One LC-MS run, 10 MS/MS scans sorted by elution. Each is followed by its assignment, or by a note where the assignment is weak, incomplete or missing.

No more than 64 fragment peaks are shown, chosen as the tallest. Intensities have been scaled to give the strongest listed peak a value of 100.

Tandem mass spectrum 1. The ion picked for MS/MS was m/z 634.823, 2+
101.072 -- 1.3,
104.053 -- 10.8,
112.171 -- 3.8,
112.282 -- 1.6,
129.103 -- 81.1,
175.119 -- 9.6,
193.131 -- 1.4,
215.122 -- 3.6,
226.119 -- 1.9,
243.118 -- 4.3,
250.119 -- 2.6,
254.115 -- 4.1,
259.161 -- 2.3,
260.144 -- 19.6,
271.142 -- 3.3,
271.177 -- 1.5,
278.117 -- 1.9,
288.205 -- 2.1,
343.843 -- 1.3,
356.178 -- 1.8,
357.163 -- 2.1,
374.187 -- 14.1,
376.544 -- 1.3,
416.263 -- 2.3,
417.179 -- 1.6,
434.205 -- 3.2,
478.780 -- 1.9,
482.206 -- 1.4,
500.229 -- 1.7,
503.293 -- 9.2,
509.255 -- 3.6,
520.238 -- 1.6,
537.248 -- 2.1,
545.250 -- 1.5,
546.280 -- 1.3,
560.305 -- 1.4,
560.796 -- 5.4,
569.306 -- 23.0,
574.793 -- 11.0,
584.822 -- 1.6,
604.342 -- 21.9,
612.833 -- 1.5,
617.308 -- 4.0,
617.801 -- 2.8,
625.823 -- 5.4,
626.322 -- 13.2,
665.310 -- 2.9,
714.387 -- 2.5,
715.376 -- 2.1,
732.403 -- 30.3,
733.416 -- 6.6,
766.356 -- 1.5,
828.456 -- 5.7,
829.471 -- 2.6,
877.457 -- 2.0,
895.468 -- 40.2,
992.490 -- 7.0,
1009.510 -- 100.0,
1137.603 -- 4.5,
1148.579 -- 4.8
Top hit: MKNYQTSQIR
Certainty: fairly high
Fragment assignments: 175.119 is y1 | 288.205 is y2 | 416.263 is y3 | 503.293 is y4 | 604.342 is y5 | 732.403 is y6 | 895.468 is y7 | 1009.510 is y8 | 1137.603 is y9 | 569.306 is y9 2+ | 260.144 is b2 | 374.187 is b3 | 537.248 is b4 | 665.310 is b5 | 766.356 is b6 | 271.177 is y2-NH3 | 714.387 is y6-H2O | 715.376 is y6-NH3 | 877.457 is y7-H2O | 992.490 is y8-NH3 | 560.305 is y9-H2O 2+ | 560.796 is y9-NH3 2+ | 243.118 is b2-NH3 | 356.178 is b3-H2O | 357.163 is b3-NH3 | 509.255 is a4 | 625.823 is precursor-H2O 2+ | 250.119 is internal NY-CO | 278.117 is internal NY | 101.072 is immonium Q | 104.053 is immonium M

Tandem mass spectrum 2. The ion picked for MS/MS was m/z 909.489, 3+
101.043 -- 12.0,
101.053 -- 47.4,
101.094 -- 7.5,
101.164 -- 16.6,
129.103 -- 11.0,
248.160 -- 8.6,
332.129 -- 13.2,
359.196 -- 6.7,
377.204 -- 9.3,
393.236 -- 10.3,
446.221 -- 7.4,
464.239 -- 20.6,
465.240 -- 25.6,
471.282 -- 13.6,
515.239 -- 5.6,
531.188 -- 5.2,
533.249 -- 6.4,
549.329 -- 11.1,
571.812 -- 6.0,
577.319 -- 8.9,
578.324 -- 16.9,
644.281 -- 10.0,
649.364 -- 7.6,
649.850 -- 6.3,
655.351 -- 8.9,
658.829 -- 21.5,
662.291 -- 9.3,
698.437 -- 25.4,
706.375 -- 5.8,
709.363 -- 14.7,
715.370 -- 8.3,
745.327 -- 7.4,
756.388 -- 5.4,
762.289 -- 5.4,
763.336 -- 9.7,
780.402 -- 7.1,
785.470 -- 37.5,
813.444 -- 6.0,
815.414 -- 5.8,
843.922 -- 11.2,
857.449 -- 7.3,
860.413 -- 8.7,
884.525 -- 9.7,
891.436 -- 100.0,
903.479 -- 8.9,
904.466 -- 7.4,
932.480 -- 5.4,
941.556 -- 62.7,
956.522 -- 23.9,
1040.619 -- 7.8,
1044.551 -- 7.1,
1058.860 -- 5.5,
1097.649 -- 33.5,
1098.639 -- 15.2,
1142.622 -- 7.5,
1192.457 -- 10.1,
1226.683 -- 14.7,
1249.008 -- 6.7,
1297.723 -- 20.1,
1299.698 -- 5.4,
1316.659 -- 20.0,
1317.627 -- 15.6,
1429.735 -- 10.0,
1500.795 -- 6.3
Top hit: LDRNGVTTVSSGEIAEGVGVSPAQVRK
Certainty: high
Fragment assignments: 698.437 is y6 | 785.470 is y7 | 393.236 is y7 2+ | 884.525 is y8 | 941.556 is y9 | 471.282 is y9 2+ | 1040.619 is y10 | 1097.649 is y11 | 549.329 is y11 2+ | 1226.683 is y12 | 1297.723 is y13 | 649.364 is y13 2+ | 655.351 is b6 | 756.388 is b7 | 857.449 is b8 | 956.522 is b9 | 1316.659 is b13 | 658.829 is b13 2+ | 1429.735 is b14 | 715.370 is b14 2+ | 1500.795 is b15 | 815.414 is b16 2+ | 843.922 is b17 2+ | 129.103 is y1-H2O | 706.375 is b14-H2O 2+ | 903.479 is precursor-H2O 3+ | 359.196 is internal GVTT

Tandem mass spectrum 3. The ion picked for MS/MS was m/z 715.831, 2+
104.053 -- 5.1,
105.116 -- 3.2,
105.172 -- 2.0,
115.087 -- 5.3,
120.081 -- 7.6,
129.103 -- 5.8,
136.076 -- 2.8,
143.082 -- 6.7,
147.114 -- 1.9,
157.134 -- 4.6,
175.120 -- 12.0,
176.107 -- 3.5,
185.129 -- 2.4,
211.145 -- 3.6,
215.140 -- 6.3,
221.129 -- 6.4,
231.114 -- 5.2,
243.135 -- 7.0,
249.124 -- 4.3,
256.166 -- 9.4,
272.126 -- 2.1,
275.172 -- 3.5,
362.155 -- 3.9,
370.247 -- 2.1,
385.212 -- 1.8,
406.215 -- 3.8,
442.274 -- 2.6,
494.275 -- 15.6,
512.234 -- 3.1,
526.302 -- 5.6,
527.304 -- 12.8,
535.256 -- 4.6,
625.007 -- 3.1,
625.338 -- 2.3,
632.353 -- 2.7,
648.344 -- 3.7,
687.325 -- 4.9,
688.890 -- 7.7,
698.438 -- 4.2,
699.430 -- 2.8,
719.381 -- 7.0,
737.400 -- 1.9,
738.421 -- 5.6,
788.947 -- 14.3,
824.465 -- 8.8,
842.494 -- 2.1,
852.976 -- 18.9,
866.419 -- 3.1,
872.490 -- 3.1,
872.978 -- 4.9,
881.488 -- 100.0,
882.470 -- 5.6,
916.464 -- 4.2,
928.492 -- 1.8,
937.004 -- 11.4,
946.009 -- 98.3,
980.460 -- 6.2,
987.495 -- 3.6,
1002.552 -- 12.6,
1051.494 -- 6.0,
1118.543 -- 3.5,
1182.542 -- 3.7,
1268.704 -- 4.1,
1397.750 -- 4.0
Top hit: FTMANM[Oxidation]AIEMGAK
Certainty: fairly high
Fragment assignments: 147.114 is y1 | 275.172 is y3 | 406.215 is y4 | 535.256 is y5 | 648.344 is y6 | 719.381 is y7 | 866.419 is y8 | 980.460 is y9 | 1051.494 is y10 | 1182.542 is y11 | 249.124 is b2 | 129.103 is y1-H2O | 916.464 is y9-CH4SO | 987.495 is y10-CH4SO | 1118.543 is y11-CH4SO | 231.114 is b2-H2O | 362.155 is b3-H2O | 221.129 is a2 | 104.053 is immonium M | 120.081 is immonium F
Likely also present: AAIEGGATVIQLREKDFTAR, charge 3, m/z 716.06; its peaks: 143.082 is b2 | 175.120 is y1 | 256.166 is b3 | 385.212 is b4 | 494.275 is y4 | 737.400 is y6

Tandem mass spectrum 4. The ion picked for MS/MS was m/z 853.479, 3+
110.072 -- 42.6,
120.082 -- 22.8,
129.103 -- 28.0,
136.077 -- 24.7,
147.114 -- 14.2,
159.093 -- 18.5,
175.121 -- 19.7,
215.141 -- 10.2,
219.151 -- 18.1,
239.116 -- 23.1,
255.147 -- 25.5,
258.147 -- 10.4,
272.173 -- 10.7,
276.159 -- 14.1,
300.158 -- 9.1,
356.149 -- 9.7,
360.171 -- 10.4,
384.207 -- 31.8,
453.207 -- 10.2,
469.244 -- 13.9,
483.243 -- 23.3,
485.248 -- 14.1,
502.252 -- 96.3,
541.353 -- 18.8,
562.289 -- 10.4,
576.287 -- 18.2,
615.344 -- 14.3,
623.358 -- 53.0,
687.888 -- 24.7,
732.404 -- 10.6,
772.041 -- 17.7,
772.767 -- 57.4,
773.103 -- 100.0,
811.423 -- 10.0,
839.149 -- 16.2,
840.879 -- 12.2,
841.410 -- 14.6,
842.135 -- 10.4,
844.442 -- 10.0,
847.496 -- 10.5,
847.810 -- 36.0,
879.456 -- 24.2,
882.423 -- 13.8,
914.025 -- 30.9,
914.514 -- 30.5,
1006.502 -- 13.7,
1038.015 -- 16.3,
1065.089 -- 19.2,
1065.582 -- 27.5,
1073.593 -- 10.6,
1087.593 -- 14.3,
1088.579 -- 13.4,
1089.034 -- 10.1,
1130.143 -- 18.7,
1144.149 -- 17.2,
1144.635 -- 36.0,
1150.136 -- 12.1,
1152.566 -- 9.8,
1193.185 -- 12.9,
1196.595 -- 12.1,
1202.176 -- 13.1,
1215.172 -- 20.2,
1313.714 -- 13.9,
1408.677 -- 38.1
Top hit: IEGIYRPILEENGYRTLGVIPR
Certainty: fairly high
Fragment assignments: 175.121 is y1 | 272.173 is y2 | 541.353 is y5 | 623.358 is y11 2+ | 687.888 is y12 2+ | 914.025 is y16 2+ | 1073.593 is y18 2+ | 1130.143 is y19 2+ | 772.767 is y20 3+ | 300.158 is b3 | 732.404 is b6 | 1313.714 is b11 | 1087.593 is b19 2+ | 1144.149 is b20 2+ | 255.147 is y2-NH3 | 1065.089 is y18-NH3 2+ | 1150.136 is y20-NH3 2+ | 215.141 is a2 | 847.810 is precursor-NH3 3+ | 136.077 is immonium Y | 773.103 is y20 3+ iso1 | 1065.582 is y18-NH3 2+ iso1

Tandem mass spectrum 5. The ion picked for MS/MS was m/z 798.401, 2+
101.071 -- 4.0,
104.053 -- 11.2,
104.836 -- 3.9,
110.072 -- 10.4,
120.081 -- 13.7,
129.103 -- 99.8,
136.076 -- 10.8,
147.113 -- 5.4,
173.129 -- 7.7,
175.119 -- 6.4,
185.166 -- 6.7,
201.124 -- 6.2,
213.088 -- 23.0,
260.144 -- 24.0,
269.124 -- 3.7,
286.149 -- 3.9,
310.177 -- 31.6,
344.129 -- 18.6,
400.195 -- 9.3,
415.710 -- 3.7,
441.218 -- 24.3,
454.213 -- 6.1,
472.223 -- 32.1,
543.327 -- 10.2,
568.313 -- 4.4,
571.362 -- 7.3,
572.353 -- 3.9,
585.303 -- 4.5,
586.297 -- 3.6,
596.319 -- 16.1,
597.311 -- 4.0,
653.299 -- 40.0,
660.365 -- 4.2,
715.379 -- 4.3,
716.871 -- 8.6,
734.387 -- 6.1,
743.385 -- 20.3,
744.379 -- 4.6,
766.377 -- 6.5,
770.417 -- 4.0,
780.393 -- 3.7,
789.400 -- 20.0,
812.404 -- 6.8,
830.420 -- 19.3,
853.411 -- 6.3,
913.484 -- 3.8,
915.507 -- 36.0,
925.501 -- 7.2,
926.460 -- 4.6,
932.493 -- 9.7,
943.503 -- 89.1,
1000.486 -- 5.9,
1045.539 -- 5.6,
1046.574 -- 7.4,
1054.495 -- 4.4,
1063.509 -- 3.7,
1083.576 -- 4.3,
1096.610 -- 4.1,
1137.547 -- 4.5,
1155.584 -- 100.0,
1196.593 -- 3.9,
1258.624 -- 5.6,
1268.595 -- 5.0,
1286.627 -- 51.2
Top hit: ERNPVFSLPDMKY
Certainty: high
Fragment assignments: 310.177 is y2 | 441.218 is y3 | 653.299 is y5 | 766.377 is y6 | 853.411 is y7 | 1000.486 is y8 | 1196.593 is y10 | 286.149 is b2 | 400.195 is b3 | 596.319 is b5 | 743.385 is b6 | 830.420 is b7 | 415.710 is b7 2+ | 943.503 is b8 | 1155.584 is b10 | 1286.627 is b11 | 269.124 is b2-NH3 | 812.404 is b7-H2O | 925.501 is b8-H2O | 915.507 is a8 | 1258.624 is a11 | 789.400 is precursor-H2O 2+ | 173.129 is internal SL-CO | 201.124 is internal SL | 213.088 is internal PD | 260.144 is internal MK | 344.129 is internal PDM | 472.223 is internal PDMK | 104.053 is immonium M | 120.081 is immonium F | 136.076 is immonium Y

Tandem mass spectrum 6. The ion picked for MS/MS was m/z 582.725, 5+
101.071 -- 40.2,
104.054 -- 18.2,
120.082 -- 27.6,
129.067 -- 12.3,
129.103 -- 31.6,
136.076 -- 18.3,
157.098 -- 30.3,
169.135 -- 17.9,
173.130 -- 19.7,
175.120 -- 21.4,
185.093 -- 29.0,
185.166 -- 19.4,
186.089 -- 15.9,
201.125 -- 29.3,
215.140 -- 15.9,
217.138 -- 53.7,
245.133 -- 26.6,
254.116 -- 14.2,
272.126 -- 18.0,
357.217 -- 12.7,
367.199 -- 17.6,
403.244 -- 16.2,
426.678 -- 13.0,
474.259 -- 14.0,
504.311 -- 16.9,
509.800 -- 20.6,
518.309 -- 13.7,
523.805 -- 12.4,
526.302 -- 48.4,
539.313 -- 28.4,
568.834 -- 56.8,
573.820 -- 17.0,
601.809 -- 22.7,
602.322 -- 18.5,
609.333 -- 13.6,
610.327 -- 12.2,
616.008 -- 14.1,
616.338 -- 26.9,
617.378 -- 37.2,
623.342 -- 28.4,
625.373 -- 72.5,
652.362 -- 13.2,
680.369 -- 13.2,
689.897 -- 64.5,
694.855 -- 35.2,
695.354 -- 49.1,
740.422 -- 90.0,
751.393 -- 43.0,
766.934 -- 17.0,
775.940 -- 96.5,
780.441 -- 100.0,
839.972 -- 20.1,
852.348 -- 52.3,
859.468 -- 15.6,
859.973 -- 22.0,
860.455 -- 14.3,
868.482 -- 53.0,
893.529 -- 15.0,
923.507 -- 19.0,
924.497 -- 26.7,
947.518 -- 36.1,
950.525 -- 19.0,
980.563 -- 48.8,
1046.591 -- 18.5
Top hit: IMLHQPLGGVQGQATEIEIHAREILR
Certainty: high
Fragment assignments: 175.120 is y1 | 504.311 is y8 2+ | 568.834 is y9 2+ | 625.373 is y10 2+ | 689.897 is y11 2+ | 740.422 is y12 2+ | 775.940 is y13 2+ | 839.972 is y14 2+ | 868.482 is y15 2+ | 245.133 is b2 | 623.342 is b5 | 947.518 is b9 | 474.259 is b9 2+ | 1046.591 is b10 | 616.338 is b12 2+ | 680.369 is b13 2+ | 766.934 is y13-H2O 2+ | 859.468 is y15-H2O 2+ | 859.973 is y15-NH3 2+ | 923.507 is y16-H2O 2+ | 217.138 is a2 | 129.103 is internal GV-CO | 157.098 is internal GV | 186.089 is internal QG | 101.071 is immonium Q | 104.054 is immonium M

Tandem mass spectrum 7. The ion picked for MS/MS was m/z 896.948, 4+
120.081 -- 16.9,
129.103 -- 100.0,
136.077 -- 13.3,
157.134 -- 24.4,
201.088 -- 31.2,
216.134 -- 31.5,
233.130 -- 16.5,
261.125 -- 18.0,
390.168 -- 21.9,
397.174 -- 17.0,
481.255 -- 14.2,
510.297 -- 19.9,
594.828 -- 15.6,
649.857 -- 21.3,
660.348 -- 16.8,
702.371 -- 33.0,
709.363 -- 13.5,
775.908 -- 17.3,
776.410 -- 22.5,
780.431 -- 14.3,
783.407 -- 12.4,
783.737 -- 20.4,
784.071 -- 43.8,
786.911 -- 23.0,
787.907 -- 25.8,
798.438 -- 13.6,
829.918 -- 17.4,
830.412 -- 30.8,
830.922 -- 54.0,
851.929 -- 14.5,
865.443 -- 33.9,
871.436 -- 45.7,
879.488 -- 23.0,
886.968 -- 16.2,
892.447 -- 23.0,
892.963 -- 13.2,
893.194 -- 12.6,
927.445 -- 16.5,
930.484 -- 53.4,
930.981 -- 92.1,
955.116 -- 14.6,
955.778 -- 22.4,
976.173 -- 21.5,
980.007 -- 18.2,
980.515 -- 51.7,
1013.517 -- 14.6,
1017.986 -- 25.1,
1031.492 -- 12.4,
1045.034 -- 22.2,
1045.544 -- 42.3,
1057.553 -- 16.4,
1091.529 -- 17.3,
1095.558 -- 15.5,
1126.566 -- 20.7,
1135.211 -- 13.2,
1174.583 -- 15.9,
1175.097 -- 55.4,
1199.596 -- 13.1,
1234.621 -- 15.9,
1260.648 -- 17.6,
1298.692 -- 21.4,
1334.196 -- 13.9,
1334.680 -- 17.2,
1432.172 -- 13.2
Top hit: ALKAYREEVQSGAFPGPEHGFDMSEEVLSKLY
Certainty: fairly high
Fragment assignments: 510.297 is y4 | 980.515 is y8 | 1017.986 is y18 2+ | 1091.529 is y19 2+ | 481.255 is b8 2+ | 594.828 is b10 2+ | 702.371 is b13 2+ | 775.908 is b14 2+ | 1432.172 is b26 2+ | 955.116 is b26 3+ | 1135.211 is b31 3+ | 892.963 is b17-NH3 2+ | 157.134 is a2 | 892.447 is precursor-H2O 4+ | 120.081 is immonium F | 136.077 is immonium Y | 776.410 is b14 2+ iso1

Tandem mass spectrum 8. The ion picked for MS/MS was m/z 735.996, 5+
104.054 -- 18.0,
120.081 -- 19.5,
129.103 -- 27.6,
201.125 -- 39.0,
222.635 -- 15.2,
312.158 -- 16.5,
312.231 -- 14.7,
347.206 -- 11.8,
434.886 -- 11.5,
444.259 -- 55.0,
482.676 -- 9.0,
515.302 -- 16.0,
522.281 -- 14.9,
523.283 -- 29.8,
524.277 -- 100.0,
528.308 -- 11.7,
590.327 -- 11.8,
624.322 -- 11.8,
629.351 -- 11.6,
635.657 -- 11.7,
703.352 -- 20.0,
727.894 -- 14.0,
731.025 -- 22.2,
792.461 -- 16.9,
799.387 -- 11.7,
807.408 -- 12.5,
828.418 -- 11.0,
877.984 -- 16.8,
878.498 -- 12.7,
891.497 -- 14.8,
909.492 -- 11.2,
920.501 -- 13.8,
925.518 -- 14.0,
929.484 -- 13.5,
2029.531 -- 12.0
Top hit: DLTVVVEDQETQKLMKEKFDLVVLATGMAPATR
Certainty: low
Fragment assignments: 347.206 is y3 | 444.259 is y4 | 222.635 is y4 2+ | 515.302 is y5 | 703.352 is y7 | 528.308 is b5 | 929.484 is b16 2+ | 312.158 is b3-H2O | 920.501 is b16-H2O 2+ | 201.125 is a2 | 312.231 is internal LVV | 104.054 is immonium M | 120.081 is immonium F

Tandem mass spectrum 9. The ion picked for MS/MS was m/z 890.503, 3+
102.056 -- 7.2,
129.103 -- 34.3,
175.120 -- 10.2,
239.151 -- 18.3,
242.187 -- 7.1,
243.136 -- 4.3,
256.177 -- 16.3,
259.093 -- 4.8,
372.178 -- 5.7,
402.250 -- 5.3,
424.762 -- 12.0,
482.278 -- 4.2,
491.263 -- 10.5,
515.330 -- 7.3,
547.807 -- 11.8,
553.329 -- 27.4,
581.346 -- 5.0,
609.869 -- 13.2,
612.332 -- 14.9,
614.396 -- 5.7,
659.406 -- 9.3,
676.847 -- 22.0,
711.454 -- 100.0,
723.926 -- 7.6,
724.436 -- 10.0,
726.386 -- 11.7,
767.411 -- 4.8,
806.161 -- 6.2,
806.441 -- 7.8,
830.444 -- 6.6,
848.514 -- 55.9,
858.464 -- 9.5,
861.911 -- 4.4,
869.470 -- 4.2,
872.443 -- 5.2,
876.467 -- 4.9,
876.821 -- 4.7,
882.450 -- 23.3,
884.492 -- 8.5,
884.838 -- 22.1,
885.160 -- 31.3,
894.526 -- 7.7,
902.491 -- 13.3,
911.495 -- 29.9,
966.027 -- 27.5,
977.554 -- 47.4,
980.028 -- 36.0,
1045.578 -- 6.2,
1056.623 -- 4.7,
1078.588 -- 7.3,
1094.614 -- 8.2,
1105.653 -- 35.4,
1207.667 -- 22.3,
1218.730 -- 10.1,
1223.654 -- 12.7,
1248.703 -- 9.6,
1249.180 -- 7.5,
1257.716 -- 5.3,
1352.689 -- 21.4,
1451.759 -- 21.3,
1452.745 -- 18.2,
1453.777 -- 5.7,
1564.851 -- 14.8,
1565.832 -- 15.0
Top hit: VRPEVWDVLEEVIKEHPVLLNR
Certainty: high
Fragment assignments: 175.120 is y1 | 402.250 is y3 | 515.330 is y4 | 614.396 is y5 | 711.454 is y6 | 848.514 is y7 | 424.762 is y7 2+ | 977.554 is y8 | 1105.653 is y9 | 553.329 is y9 2+ | 1218.730 is y10 | 609.869 is y10 2+ | 659.406 is y11 2+ | 723.926 is y12 2+ | 894.526 is y15 2+ | 1207.667 is y20 2+ | 256.177 is b2 | 482.278 is b4 | 581.346 is b5 | 767.411 is b6 | 882.450 is b7 | 491.263 is b8 2+ | 1094.614 is b9 | 547.807 is b9 2+ | 1223.654 is b10 | 612.332 is b10 2+ | 1352.689 is b11 | 676.847 is b11 2+ | 1451.759 is b12 | 726.386 is b12 2+ | 1564.851 is b13 | 911.495 is b15 2+ | 980.028 is b16 2+ | 239.151 is b2-NH3 | 902.491 is b15-H2O 2+ | 884.492 is precursor-H2O 3+ | 884.838 is precursor-NH3 3+ | 242.187 is internal IK | 243.136 is internal LE | 259.093 is internal EE | 372.178 is internal LEE | 102.056 is immonium E

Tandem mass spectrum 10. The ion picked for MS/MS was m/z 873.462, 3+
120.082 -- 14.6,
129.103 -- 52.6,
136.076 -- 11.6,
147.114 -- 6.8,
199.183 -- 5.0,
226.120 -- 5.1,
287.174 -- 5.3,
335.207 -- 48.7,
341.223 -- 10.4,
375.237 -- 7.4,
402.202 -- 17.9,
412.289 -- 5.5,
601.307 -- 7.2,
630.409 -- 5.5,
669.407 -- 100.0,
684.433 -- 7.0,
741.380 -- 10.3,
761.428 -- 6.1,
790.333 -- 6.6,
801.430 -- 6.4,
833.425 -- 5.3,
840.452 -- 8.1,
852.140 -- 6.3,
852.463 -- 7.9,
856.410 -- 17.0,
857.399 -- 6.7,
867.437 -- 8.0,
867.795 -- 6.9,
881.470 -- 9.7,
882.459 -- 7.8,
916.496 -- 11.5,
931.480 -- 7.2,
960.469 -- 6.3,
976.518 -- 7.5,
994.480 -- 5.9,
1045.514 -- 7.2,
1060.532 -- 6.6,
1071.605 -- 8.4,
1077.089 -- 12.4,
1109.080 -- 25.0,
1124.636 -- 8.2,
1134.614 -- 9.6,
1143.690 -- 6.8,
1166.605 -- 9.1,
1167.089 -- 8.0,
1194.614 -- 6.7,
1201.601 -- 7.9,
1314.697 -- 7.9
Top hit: TGKDPLEVFEQAMKNVM[Oxidation]PVLEVK
Certainty: low
Not ruled out: TGKDPLEVFEQAM[Oxidation]KNVMPVLEVK - low
Too few site-determining ions to place the modification firmly.
Fragment assignments (top candidate): 147.114 is y1 | 684.433 is y6 | 1109.080 is y19 2+ | 1166.605 is y20 2+ | 287.174 is b3 | 402.202 is b4 | 741.380 is b7 | 840.452 is b8 | 129.103 is y1-H2O | 1077.089 is y19-CH4SO 2+ | 1134.614 is y20-CH4SO 2+ | 867.795 is precursor-NH3 3+ | 120.082 is immonium F

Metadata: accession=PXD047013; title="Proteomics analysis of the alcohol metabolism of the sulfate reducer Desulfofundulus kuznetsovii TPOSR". The sample was taken from Desulfofundulus sp. TPOSR. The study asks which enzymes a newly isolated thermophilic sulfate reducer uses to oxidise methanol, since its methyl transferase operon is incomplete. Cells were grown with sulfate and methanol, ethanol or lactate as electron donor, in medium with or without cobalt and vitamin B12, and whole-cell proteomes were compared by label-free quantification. Sample conditions: strain: TPOSR (DSM 110707); genome: GCF_011393055.1; material: cells; treatment: lactate (20 mM) as electron donor; time: mid-exponential phase. Digestion of the proteins employed trypsin. Recorded with HCD fragmentation (instrument: Orbitrap Exploris 480).